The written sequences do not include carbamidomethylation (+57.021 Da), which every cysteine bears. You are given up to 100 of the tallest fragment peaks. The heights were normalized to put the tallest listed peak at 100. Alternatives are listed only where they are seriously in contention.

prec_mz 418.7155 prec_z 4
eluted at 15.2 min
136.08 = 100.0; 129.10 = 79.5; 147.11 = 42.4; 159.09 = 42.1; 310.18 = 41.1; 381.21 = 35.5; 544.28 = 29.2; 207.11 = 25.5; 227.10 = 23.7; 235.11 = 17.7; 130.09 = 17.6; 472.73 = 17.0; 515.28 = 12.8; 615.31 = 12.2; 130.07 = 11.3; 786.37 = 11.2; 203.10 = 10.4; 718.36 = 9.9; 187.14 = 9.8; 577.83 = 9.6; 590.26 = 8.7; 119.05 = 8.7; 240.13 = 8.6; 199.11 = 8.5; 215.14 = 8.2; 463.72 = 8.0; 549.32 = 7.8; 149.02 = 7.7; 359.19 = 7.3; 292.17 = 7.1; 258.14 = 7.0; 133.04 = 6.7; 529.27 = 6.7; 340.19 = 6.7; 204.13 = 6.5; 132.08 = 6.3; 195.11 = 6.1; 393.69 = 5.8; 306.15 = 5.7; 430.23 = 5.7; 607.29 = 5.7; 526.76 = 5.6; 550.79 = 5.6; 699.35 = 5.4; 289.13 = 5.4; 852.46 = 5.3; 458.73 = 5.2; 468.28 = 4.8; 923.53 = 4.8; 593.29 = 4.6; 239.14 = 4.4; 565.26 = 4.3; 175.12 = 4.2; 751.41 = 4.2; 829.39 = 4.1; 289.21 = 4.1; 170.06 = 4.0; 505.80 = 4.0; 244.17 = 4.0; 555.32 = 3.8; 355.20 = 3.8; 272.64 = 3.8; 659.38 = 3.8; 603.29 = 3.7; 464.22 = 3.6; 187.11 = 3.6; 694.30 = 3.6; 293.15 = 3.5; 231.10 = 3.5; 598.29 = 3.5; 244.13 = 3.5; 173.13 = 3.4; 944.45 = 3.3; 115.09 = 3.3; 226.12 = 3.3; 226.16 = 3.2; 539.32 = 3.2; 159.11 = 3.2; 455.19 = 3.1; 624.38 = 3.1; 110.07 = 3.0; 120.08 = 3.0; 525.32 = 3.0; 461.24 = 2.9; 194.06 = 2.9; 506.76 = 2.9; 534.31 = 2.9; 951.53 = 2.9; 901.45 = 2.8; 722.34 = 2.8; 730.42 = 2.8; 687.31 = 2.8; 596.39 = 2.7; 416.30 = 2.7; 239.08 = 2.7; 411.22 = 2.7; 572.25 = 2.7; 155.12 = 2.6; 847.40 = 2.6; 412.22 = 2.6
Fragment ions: 129.10 y1-H2O, 130.09 y1-NH3, 133.04 imm(C(cam)), 136.08 imm(Y), 147.11 y1, 199.11 int PE-CO, 203.10 int ET-CO, 207.11 int AY-CO, 226.16 int KP, 227.10 int PE, 231.10 int ET, 235.11 int AY, 240.13 b2-H2O, 258.14 b2, 272.64 y4++, 289.13 int CK, 292.17 y2-H2O, 293.15 y2-NH3, 306.15 int AYA, 310.18 y2, 340.19 int PEI, 355.20 int KPE, 359.19 b3, 381.21 y3, 411.22 int PEIA, 412.22 b4-H2O, 430.23 b4, 463.72 b8-H2O++, 464.22 b8-NH3++, 468.28 int KPEI, 472.73 b8++, 529.27 b9++, 544.28 y4, 572.25 b5-H2O, 590.26 b5, 615.31 y5, 699.35 y12-NH3++, 718.36 b6, 944.45 b8
Plausible peptides:
- KETACKPEIAYAYK (99%)
Mods: only the fixed ones
Chemical formula: C75H118N18O23S
Theoretical neutral mass: 1670.8338 Da
Precursor error: -0.5 ppm
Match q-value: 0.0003
Neutral mass: 1670.833 Da

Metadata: The proteins underwent trypsin digestion. Note that the instrument was Q Exactive.